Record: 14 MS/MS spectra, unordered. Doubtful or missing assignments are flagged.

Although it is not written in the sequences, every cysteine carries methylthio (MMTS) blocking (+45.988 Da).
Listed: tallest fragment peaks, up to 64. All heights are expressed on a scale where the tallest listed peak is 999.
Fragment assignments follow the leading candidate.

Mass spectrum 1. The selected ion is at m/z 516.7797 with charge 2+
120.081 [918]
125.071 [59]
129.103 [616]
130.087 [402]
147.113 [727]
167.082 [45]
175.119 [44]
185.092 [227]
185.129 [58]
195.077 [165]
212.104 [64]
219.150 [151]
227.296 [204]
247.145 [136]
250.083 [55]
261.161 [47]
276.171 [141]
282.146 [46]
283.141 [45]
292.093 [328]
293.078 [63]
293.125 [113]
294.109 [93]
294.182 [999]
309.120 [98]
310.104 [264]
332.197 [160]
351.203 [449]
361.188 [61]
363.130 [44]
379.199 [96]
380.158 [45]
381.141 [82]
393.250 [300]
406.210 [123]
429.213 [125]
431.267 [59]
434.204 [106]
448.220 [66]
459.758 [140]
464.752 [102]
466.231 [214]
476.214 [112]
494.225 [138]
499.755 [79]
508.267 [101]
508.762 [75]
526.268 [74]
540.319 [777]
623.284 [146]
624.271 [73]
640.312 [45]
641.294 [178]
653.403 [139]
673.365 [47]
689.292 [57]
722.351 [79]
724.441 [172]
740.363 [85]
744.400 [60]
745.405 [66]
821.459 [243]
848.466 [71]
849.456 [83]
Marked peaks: 294.182: y2, 120.081: immonium F, 540.319: y4, 147.113: y1, 129.103: y1-18, 130.087: y1-17, 292.093: b3-17, 393.250: y3, 821.459: y7-17, 724.441: y6, 195.077: b2, 332.197: int. AIF, 219.150: int. FV-28, 623.284: b6-17, 276.171: y2-18, 459.758: y8-17^2+, 653.403: y5, 247.145: int. FV, 476.214: b5-17, 508.267: prec-17^2+, 309.120: b3, 722.351: b7-17, 212.104: int. PN, 431.267: int. AIFV, 185.129: int. AI, 261.161: int. IF, 640.312: b6, 283.141: int. PNA, 167.082: a2, 380.158: b4, 363.130: b4-17
Rank 1: D[-18.0106]PNAIFVFK
Posterior probability: 0.90

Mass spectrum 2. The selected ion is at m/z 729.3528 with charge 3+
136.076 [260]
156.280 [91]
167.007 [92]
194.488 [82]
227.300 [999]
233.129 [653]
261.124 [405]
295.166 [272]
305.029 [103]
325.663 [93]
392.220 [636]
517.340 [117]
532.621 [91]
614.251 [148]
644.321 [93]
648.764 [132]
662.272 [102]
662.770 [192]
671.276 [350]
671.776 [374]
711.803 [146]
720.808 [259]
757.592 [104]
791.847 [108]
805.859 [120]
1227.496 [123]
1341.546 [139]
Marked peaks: 233.129: int. PY-28, 392.220: y3, 261.124: int. PY, 671.776: b11^2+ isotope, 671.276: b11^2+, 295.166: y2, 136.076: immonium Y, 720.808: b12^2+, 662.770: b11-17^2+, 614.251: b10^2+, 711.803: b12-18^2+, 1341.546: b11, 1227.496: b10, 805.859: b14^2+, 662.272: b11-18^2+
Rank 1: M[+15.9949]TEVNRSDYDNVIGALPYL
Posterior probability: 0.90

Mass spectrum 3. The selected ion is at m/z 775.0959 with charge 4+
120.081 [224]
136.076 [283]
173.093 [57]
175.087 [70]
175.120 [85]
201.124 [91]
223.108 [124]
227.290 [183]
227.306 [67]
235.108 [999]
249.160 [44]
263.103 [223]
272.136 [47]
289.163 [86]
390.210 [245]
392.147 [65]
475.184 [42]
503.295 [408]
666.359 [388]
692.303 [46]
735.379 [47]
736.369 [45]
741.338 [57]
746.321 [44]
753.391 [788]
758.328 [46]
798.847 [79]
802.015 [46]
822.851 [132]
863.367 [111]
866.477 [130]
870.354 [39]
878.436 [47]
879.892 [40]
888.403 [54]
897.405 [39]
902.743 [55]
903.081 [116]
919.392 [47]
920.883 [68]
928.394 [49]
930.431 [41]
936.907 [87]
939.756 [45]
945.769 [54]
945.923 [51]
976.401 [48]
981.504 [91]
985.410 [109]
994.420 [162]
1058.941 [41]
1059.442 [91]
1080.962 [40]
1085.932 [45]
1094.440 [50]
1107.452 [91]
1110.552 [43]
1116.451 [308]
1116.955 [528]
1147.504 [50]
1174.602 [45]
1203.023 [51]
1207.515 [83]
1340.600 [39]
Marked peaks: 235.108: a2, 753.391: y6, 1116.955: b19^2+ isotope, 503.295: y4, 666.359: y5, 1116.451: b19^2+, 136.076: immonium Y, 390.210: y3, 120.081: immonium F, 263.103: b2, 994.420: b17^2+, 822.851: b14^2+, 866.477: y7, 903.081: y23^3+ isotope, 985.410: b17-18^2+, 1107.452: b19-18^2+, 201.124: int. IS, 1059.442: b18^2+ isotope, 981.504: y8, 936.907: b16^2+, 289.163: y2, 175.120: y1, 1207.515: b21-18^2+, 392.147: b3, 173.093: int. TA, 902.743: y23^3+, 945.769: y24^3+, 928.394: b16-17^2+, 272.136: y2-17, 735.379: y6-18, 736.369: y6-17, 1110.552: y9, 475.184: b4-18, 1058.941: b18^2+, 1340.600: y11
Rank 1: DFETAIQHYSTAIEIDDEDISYLTNR with a calcium ion in place of two protons (+37.947 Da) (unlocalised)
Posterior probability: 0.90

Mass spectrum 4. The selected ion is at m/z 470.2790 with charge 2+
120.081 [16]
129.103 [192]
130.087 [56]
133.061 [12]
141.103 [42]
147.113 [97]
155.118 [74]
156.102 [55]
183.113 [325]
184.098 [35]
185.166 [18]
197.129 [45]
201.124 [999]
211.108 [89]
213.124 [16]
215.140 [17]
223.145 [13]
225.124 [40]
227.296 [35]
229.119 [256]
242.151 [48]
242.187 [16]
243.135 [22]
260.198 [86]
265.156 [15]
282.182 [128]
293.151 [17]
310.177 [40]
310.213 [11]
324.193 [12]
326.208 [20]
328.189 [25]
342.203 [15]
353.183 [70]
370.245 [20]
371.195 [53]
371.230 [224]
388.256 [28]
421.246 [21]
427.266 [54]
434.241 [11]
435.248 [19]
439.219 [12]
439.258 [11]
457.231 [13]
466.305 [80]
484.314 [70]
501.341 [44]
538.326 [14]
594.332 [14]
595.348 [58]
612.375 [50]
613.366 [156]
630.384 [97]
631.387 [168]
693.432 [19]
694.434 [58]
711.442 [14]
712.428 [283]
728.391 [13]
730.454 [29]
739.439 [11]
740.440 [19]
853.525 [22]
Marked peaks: 201.124: a2, 229.119: b2, 371.230: y3-17, 129.103: y1-18, 147.113: y1, 211.108: b2-18, 260.198: y2, 353.183: int. E[-18.0106]LQ, 484.314: y4-17, 595.348: y5-17, 130.087: y1-17, 612.375: y5, 242.151: int. LQ, 197.129: int. E[-18.0106]L-28, 501.341: y4, 225.124: int. E[-18.0106]L, 310.177: b3-18, 388.256: y3, 328.189: b3, 370.245: y3-18, 693.432: y6-18, 242.187: y2-18, 711.442: y6, 324.193: int. IVE[-18.0106], 439.219: b4
Rank 1: DIVE[-18.0106]LQLK
Posterior probability: 0.85
Other candidates: another sequence or form - 0.15

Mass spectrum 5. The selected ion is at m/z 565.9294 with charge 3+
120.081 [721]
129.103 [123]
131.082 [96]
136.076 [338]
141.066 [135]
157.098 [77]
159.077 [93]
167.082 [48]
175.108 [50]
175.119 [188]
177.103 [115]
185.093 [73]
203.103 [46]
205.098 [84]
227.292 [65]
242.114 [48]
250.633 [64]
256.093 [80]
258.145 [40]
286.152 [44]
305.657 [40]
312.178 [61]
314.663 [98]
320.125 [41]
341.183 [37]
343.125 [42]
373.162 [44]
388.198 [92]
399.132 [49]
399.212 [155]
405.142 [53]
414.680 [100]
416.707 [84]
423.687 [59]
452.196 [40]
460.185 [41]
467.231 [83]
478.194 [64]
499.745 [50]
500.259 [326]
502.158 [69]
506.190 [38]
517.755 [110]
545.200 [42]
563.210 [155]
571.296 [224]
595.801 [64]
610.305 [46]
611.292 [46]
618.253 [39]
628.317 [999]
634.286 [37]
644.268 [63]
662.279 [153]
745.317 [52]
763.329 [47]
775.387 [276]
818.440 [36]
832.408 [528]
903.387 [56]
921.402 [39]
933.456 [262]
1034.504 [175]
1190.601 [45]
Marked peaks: 628.317: y6, 120.081: immonium F, 832.408: y8, 136.076: immonium Y, 500.259: y4, 775.387: y7, 933.456: y9, 571.296: y5, 175.119: y1, 1034.504: y10, 399.212: y3, 563.210: b6, 662.279: b7, 141.066: b2-18, 129.103: int. GV-28, 177.103: int. GF-28, 517.755: y10^2+, 314.663: y6^2+, 131.082: a2, 159.077: b2, 388.198: y7^2+, 205.098: int. GF, 416.707: y8^2+, 467.231: y9^2+, 256.093: b3-18, 157.098: int. GV, 185.093: int. TT-18, 478.194: a5, 595.801: y12^2+, 250.633: y4^2+, 644.268: b7-18, 312.178: y2, 903.387: b10-18, 405.142: int. DS[-18.0106]YG, 745.317: b8-18, 175.108: int. TT-28, 763.329: b8, 610.305: y6-18, 611.292: y6-17, 203.103: int. TT, 1190.601: y12, 286.152: y5^2+, 545.200: b6-18, 343.125: b4, 305.657: y6-18^2+, 258.145: int. GVT, 921.402: b10, 506.190: b5, 634.286: a7
Rank 1: GTDS[-18.0106]YGVTTGFGATSHR
Posterior probability: 0.45
Other candidates: GTD[-18.0106]SYGVTTGFGATSHR - 0.25; GT[-18.0106]DSYGVTTGFGATSHR - 0.15
Positional isomers that this scan does not fully resolve.

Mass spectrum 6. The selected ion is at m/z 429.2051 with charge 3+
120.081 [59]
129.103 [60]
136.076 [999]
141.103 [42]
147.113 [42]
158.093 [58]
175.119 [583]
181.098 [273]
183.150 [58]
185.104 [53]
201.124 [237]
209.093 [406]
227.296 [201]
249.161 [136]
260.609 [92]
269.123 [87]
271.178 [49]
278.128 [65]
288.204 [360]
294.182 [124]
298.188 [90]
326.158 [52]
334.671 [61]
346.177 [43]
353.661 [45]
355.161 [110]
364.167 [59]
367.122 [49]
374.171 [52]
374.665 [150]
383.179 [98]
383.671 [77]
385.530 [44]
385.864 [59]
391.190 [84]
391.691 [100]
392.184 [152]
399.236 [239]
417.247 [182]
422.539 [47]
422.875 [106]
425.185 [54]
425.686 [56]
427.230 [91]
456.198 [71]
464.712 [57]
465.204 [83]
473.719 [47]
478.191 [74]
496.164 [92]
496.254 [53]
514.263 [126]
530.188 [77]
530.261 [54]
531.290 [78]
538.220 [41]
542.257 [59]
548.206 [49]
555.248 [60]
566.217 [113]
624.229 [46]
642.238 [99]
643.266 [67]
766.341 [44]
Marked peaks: 136.076: immonium Y, 175.119: y1, 209.093: b2-18, 288.204: y2, 392.184: y6^2+, 383.179: y6-18^2+, 496.164: int. DINE[+23.9581], 269.123: y4-18^2+, 465.204: y7-17^2+, 383.671: y6-17^2+, 278.128: y4^2+, 334.671: y5^2+, 555.248: y4, 158.093: y1-17, 464.712: y7-18^2+, 530.261: y8^2+, 326.158: y5-17^2+, 271.178: y2-17, 473.719: y7^2+, 766.341: y6-17, 538.220: y4-17
Rank 1: EPLYDINELR with an aluminium ion in place of three protons (+23.958 Da); the site is not settled
Posterior probability: 0.90

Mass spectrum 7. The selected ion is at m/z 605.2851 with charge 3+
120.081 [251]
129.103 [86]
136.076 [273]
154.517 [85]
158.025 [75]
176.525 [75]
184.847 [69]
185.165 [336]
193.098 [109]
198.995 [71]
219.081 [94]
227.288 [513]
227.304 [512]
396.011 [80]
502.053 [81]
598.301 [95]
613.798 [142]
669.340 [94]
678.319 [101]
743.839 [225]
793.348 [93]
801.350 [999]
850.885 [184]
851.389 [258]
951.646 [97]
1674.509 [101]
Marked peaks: 801.350: y13^2+, 185.165: a2, 136.076: immonium Y, 851.389: y14^2+ isotope, 120.081: immonium F, 743.839: y12^2+, 850.885: y14^2+, 678.319: y11^2+, 598.301: y4, 669.340: y5
Rank 1: LVDMESAYLTAEFFR, carrying a sodium ion in place of a proton (+21.982 Da) at an undetermined site
Posterior probability: 0.40
Other candidates: another sequence or form - 0.60

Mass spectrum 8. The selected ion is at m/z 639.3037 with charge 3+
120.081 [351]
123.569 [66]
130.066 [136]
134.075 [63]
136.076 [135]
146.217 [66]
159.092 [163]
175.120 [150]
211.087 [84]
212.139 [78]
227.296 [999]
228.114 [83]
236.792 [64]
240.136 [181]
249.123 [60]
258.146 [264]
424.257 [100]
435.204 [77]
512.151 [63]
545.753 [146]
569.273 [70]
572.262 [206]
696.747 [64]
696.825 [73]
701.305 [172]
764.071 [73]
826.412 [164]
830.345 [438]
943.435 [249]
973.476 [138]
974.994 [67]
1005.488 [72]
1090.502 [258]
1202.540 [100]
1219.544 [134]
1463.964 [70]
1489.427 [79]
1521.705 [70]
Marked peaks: 830.345: y6, 120.081: immonium F, 258.146: b3, 1090.502: y8, 943.435: y7, 572.262: y4, 240.136: b3-18, 701.305: y5, 826.412: b8, 159.092: immonium W, 175.120: y1, 545.753: y8^2+, 973.476: b9, 1219.544: y9, 424.257: b5-18, 435.204: y3
Rank 1: SGLLAS[-18.0106]WEFLEEHMER
Posterior probability: 0.55
Other candidates: S[-18.0106]GLLASWEFLEEHMER - 0.25; another sequence or form - 0.20
Positional isomers that this scan does not fully resolve.

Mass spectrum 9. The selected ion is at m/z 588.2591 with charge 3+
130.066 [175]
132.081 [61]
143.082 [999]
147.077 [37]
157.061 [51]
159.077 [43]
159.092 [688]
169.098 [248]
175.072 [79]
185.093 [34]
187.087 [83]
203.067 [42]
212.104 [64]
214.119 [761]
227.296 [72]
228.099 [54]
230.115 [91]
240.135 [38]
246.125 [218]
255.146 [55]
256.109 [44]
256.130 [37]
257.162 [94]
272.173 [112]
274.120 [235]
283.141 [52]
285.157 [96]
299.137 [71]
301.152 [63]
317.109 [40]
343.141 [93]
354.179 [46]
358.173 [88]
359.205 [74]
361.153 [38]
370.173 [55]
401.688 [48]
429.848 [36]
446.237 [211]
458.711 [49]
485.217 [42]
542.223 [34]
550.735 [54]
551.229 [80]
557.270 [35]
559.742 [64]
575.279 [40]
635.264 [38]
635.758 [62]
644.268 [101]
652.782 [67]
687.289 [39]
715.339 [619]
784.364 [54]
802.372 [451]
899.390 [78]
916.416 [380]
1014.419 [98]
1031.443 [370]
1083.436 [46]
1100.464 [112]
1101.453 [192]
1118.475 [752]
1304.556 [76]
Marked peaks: 143.082: b2, 214.119: b3, 1118.475: y11, 159.092: immonium W, 715.339: y7, 802.372: y8, 916.416: y9, 1031.443: y10, 274.120: int. SW, 246.125: int. SW-28, 446.237: y4, 1101.453: y11-17, 272.173: y2, 1100.464: y11-18, 644.268: y12-17^2+, 1014.419: y10-17, 285.157: b4, 257.162: a4, 343.141: int. SSW-18, 230.115: int. AAS, 358.173: y7^2+, 551.229: y11-17^2+, 175.072: int. SS, 899.390: y9-17, 1304.556: y12, 359.205: y3, 652.782: y12^2+, 559.742: y11^2+, 212.104: int. AAS-18, 301.152: int. AAAS, 255.146: y2-17, 228.099: int. SGT[-18.0106], 784.364: y8-18, 550.735: y11-18^2+, 157.061: int. SS-18, 458.711: y9^2+, 401.688: y8^2+, 354.179: b5-18, 256.109: int. SW-18, 159.077: int. AS, 203.067: int. SD, 317.109: int. SDN, 575.279: y5, 687.289: y13-18^2+, 361.153: int. SSW, 147.077: int. SS-28, 557.270: y5-18, 185.093: int. SP
Rank 1: AAAASSWSDNSGT[-18.0106]ESSPR
Posterior probability: 0.85
Other candidates: another sequence or form - 0.15

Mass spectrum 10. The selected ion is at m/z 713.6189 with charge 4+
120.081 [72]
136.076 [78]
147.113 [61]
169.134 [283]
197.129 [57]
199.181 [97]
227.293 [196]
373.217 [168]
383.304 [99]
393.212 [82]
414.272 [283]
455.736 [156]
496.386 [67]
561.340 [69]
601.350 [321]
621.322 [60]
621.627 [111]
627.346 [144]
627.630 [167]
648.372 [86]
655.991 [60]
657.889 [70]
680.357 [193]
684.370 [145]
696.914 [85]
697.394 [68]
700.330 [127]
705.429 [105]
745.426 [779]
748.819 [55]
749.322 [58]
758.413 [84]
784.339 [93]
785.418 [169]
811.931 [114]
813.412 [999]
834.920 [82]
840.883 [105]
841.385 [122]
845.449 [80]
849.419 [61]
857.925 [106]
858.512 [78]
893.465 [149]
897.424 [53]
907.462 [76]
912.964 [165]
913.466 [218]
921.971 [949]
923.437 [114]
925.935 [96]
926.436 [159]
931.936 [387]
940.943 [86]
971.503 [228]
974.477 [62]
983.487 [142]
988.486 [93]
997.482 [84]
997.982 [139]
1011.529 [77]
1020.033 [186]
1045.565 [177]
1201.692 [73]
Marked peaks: 813.412: b7, 921.971: y17^2+, 745.426: y7, 931.936: b17-18^2+, 169.134: int. PV-28, 414.272: y4, 971.503: y18^2+, 913.466: y25^3+, 1020.033: y19^2+, 785.418: a7, 373.217: y7^2+, 912.964: y17-18^2+, 455.736: b8^2+, 893.465: y16^2+, 684.370: b6, 627.346: b5, 997.982: b18^2+ isotope, 841.385: b15^2+ isotope, 811.931: y15^2+, 840.883: b15^2+, 199.181: a2, 988.486: b18-18^2+, 784.339: b14^2+, 940.943: b17^2+, 648.372: y6, 997.482: b18^2+, 858.512: y8, 136.076: immonium Y, 120.081: immonium F, 561.340: y5, 147.113: y1, 749.322: b13^2+ isotope, 197.129: int. PV, 748.819: b13^2+, 897.424: b16^2+
Rank 1: ILREDGEPVGYNDALISILPSFPGIK with a calcium ion in place of two protons (+37.947 Da) (unlocalised)
Posterior probability: 0.90

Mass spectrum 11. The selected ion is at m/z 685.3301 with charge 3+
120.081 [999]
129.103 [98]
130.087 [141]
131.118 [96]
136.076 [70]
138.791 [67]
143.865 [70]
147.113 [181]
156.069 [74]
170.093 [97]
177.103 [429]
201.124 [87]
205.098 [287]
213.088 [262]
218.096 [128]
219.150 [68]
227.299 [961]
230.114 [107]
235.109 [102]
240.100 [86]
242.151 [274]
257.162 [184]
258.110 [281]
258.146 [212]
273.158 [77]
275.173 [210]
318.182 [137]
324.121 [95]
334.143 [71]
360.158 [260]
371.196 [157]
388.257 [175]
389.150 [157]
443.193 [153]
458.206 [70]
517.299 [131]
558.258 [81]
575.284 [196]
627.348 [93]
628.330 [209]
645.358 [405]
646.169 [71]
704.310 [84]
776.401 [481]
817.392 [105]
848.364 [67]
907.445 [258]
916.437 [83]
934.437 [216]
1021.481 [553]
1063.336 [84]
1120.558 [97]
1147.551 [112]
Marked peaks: 120.081: immonium F, 1021.481: y8, 776.401: y6, 177.103: a2, 645.358: y5, 205.098: b2, 258.110: int. QQ[+0.9840], 242.151: int. LQ, 213.088: int. PD, 360.158: int. PDF, 907.445: y7, 934.437: b8, 258.146: y2-17, 275.173: y2, 628.330: y5-17, 575.284: b5, 257.162: y2-18, 147.113: y1, 388.257: y3, 389.150: int. MQE, 371.196: int. LQQ[+0.9840], 130.087: y1-17, 318.182: b3, 517.299: y4, 1147.551: b10, 230.114: int. QQ[+0.9840]-28, 129.103: y1-18, 1120.558: y9, 627.348: y5-18, 704.310: int. PDFVNM, 916.437: b8-18, 558.258: b5-17
Rank 1: GFLQQ[+0.9840]PDFVNMMQEIQK
Posterior probability: 0.60
Other candidates: GFLQ[+0.9840]QPDFVNMMQEIQK - 0.40
Positional isomers that this scan does not fully resolve.

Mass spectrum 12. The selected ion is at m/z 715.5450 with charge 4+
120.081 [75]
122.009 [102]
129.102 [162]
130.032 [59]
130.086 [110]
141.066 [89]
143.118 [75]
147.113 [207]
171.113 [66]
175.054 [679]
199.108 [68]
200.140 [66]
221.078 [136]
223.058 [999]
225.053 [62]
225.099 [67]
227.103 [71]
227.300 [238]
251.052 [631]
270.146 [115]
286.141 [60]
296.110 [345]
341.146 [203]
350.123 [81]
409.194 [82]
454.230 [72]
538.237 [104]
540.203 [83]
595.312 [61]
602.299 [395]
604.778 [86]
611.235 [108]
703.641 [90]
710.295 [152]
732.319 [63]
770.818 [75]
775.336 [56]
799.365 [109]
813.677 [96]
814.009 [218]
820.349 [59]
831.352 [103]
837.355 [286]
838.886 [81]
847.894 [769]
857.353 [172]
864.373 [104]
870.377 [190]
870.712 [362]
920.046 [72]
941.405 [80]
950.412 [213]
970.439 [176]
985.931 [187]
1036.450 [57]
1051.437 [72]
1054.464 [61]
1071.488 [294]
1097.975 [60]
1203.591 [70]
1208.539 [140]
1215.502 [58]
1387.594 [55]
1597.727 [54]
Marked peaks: 223.058: a2, 251.052: b2, 870.712: y23^3+ isotope, 296.110: y2, 1071.488: y9, 837.355: y22^3+, 814.009: y21^3+ isotope, 950.412: y16^2+, 147.113: y1, 870.377: y23^3+, 985.931: y17^2+, 970.439: y8, 857.353: y7, 129.102: y1-18, 1208.539: y10, 130.086: y1-17, 538.237: y4, 813.677: y21^3+, 604.778: y10^2+, 409.194: y3, 350.123: b3, 838.886: y14-17^2+, 941.405: y16-18^2+, 120.081: immonium F, 143.118: int. VA-28, 920.046: y24^3+, 225.099: int. SH, 171.113: int. VA, 732.319: y19^3+, 1054.464: y18^2+, 1097.975: y19^2+, 286.141: int. EK[+27.9949], 775.336: y20^3+
Rank 1: TCVADESHAGCEK[+27.9949]SLHTLFGDELCK
Posterior probability: 0.45
Other candidates: TCVADESHAGCEKS[+27.9949]LHTLFGDELCK - 0.35; another sequence or form - 0.20
Positional isomers that this scan does not fully resolve.

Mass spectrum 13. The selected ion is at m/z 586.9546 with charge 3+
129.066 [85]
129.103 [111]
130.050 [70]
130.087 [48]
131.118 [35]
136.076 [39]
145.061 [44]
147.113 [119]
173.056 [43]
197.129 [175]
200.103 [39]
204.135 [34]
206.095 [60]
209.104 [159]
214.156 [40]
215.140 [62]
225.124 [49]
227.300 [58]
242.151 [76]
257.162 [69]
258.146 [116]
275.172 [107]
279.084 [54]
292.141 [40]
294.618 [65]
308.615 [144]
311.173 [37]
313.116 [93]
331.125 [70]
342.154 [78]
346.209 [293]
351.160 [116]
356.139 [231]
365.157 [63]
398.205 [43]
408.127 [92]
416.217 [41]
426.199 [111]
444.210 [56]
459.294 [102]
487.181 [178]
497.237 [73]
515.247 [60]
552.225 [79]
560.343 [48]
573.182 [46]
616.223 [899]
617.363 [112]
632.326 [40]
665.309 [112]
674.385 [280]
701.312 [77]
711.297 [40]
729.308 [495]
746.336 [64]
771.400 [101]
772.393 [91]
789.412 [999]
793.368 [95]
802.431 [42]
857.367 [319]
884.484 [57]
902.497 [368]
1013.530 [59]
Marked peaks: 789.412: y8, 616.223: b5, 729.308: b6, 902.497: y9, 857.367: b7, 346.209: y3, 674.385: y7, 356.139: b3, 487.181: b4, 197.129: int. TI-18, 209.104: b2, 308.615: b5^2+, 147.113: y1, 258.146: y2-17, 665.309: b6-64, 617.363: y6, 129.103: y1-18, 275.172: y2, 459.294: y4, 771.400: y8-18, 793.368: b7-64, 408.127: int. M[+15.9949]ME, 772.393: y8-17, 552.225: b5-64, 701.312: a6, 242.151: int. IQ, 331.125: int. N[+0.9840]GGT, 257.162: y2-18, 365.157: b6^2+, 215.140: int. TI, 1013.530: y10-17, 884.484: y9-18, 279.084: int. M[+15.9949]M, 560.343: y5, 130.087: y1-17, 145.061: int. N[+0.9840]G-28, 173.056: int. N[+0.9840]G, 214.156: int. IQ-28, 292.141: b3-64, 711.297: b6-18, 200.103: int. AQ
Rank 1: AHM[+15.9949]MEIQIN[+0.9840]GGTIAQK
Posterior probability: 0.95

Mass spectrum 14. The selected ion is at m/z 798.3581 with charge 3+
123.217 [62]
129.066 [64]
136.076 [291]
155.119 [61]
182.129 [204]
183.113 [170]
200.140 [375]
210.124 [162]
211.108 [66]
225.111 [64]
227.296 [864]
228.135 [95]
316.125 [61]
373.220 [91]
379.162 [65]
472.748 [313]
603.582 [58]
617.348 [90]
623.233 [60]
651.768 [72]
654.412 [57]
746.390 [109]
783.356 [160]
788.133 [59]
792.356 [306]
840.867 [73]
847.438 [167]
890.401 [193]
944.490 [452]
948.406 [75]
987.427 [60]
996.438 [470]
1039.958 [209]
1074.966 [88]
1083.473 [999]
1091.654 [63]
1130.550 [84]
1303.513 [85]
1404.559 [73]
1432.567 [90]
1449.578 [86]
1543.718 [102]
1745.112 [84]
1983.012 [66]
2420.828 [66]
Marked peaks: 1083.473: y19^2+, 996.438: y17^2+, 944.490: y8, 200.140: a2, 472.748: y8^2+, 792.356: prec-18^3+, 136.076: immonium Y, 1039.958: y18^2+, 890.401: y15^2+, 847.438: y7, 210.124: b2-18, 746.390: y6, 1543.718: y13, 228.135: b2, 373.220: y3, 1432.567: b13-17, 617.348: y5, 1074.966: y19-17^2+, 1449.578: b13, 1303.513: b12-17, 1130.550: y10, 840.867: y14^2+, 211.108: b2-17, 987.427: y17-18^2+
Rank 1: QVSSPDVDYSYGEPTEMLTPR plus a sodium ion in place of a proton (+21.982 Da), site not determined
Posterior probability: 0.90

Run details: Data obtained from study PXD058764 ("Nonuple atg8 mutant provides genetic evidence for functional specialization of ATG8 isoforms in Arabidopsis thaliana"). Organism(s): Arabidopsis thaliana. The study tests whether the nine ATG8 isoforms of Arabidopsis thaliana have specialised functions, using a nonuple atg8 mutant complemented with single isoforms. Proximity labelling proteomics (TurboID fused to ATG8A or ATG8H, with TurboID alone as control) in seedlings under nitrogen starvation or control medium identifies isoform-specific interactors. Sample details: strain: Col-0; material: seedlings, 7-day-old; extract: streptavidin pull-down of biotinylated proteins, on-bead trypsin digest. Proteins were subjected to digestion with trypsin. MS instrument: Orbitrap Exploris 480 | fragmentation: HCD.